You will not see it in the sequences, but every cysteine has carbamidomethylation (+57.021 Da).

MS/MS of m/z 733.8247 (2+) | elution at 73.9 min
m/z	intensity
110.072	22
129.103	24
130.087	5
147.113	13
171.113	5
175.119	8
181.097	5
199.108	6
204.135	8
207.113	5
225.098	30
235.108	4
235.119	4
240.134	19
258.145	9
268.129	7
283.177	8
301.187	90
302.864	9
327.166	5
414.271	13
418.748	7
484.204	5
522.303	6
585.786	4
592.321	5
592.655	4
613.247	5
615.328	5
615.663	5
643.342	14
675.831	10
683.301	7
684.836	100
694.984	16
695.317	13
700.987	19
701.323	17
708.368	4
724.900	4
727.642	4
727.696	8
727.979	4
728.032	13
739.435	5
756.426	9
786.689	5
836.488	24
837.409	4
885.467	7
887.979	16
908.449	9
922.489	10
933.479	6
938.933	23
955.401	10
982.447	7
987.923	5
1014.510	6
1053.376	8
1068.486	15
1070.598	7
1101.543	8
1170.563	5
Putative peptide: TPS(ph)SEELGGDIPGK (highly likely, 90%) or TPSS(ph)EELGGDIPGK (less likely, 5%)
Too few site-determining ions to place the modification firmly.
Modifications: phosphorylation on S3 | Elemental formula: C58H96N15O27P | Calculated monoisotopic mass: 1465.6338 Da | Share of listed intensity explained: 50% | From protein: 1-phosphatidylinositol 4,5-bisphosphate phosphodiesterase beta-1 (PLCB1, Q9NQ66) | Protein positions: 1197-1210 | Order not shown by the fragments: G8-D10
Identified fragments (best match): y1 147.113 | y2 204.135 | y3 301.187 | y4 414.271 | y7 643.342 | y8 756.426 | y9 885.467 | y10 1014.510 | y11 1101.543 | y13^2 683.301 | b2 199.108 | b10 1053.376 | y1-H2O 129.103 | y1-NH3 130.087 | y3-H2O 283.177 | y12-H3PO4 1170.563 | y12-H3PO4^2 585.786 | b2-H2O 181.097 | b3-H3PO4 268.129 | b5-H3PO4 484.204 | b6-H3PO4 613.247 | b10-H3PO4 955.401 | b11-H3PO4 1068.486 | a2 171.113 | p-H3PO4^2 684.836

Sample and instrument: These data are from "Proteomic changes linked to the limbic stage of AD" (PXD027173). Derived from Homo sapiens. Experimental condition: material: brain tissue, entorhinal cortex; clinical group: Alzheimer's disease (Braak stage III-IV); extract: Fe(III)-IMAC phosphopeptide enrichment. The peptides result from digestion with trypsin. The peptide ions were fragmented by HCD; the mass spectrometer was Q Exactive HF.